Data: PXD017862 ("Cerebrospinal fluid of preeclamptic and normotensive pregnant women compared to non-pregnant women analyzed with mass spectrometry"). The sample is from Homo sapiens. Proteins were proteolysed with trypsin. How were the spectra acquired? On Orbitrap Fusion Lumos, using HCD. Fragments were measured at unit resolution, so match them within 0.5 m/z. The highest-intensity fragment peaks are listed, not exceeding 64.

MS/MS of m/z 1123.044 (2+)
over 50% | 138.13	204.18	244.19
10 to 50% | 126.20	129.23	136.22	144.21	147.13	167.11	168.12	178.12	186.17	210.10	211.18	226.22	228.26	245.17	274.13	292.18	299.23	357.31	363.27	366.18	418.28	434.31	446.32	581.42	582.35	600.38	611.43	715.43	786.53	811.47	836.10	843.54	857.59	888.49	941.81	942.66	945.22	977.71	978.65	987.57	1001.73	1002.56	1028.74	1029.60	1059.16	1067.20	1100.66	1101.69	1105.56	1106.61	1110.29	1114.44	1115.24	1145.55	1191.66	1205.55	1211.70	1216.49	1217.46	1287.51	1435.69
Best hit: YKAAFTECCQAADKAACLLPK
Assignment confidence: 0.99
Calculated mass: 2244.0741 Da | Bonds covered: 14 of 20 | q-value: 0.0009 | Protein match: Albumin (ALB, P02768) | Residues: 185-205 | Species: Homo sapiens
Assignments: y1 at 147.13, y2 at 244.19, y3 at 357.31, y7 at 715.43, y8 at 843.54, y10 at 1029.60, y11 at 1100.66, y19(2+) at 977.71, b2 at 292.18, b3 at 363.27, b4 at 434.31, b5 at 581.42, b7 at 811.47, b10 at 1145.55, b11 at 1216.49, b12 at 1287.51, b17(2+) at 888.49, b19(2+) at 1001.73, y1-H2O at 129.23, y2-H2O at 226.22, y12-NH3 at 1211.70, b2-H2O at 274.13